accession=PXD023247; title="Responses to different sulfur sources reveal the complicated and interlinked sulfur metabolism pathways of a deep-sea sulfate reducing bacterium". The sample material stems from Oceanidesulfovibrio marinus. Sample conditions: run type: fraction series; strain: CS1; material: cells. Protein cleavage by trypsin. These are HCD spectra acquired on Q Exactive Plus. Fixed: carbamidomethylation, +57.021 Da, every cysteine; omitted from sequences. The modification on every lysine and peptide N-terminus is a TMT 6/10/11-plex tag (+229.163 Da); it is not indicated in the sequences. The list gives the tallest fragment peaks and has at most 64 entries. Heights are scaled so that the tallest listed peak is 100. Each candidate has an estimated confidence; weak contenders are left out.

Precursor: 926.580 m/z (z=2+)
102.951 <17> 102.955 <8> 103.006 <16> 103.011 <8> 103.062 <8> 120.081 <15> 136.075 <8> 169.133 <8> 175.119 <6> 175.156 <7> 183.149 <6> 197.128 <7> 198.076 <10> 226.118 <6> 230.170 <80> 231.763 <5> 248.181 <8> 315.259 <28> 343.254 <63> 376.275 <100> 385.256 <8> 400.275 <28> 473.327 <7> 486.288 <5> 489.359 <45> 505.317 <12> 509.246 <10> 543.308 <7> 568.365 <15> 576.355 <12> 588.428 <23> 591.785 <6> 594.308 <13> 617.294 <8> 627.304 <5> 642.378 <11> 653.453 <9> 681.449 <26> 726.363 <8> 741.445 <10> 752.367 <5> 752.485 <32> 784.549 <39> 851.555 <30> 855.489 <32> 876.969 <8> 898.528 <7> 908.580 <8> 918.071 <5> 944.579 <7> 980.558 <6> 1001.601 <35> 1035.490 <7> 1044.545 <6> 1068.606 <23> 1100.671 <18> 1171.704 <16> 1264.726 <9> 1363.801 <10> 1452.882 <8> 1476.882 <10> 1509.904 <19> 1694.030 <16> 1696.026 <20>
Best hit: IGPALAVGCPVVIK - almost certain
Modified residues: only the fixed ones | Chemical formula: C80[13C]8H152N18[15N]2O20S | Theoretical neutral mass: 1851.1422 Da | Share of listed intensity explained: 67% | Bond coverage: 11 of 13 | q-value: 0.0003 | Stretches of unproven order: P3-A4, P10-V11
Interpreted peaks: y1 = 376.275; whole tag = 230.170; b1 = 343.254; y2 = 489.359; y5 = 784.549; y7 = 1001.601; b6 = 752.485; b7 = 851.555; a1 = 315.259; b2 = 400.275; b5 = 681.449; y3 = 588.428; b9 = 1068.606; y13 = 1509.904; y8 = 1100.671; y9 = 1171.704; b4 = 568.365; b13 = 1476.882; b12 = 1363.801; a5 = 653.453; b11 = 1264.726; internal-PV-CO = 169.133; y12 = 1452.882; b8 = 908.580; internal-PV = 197.128; y6 = 944.579; internal-GPA = 226.118; precursor-NH3 2+ = 918.071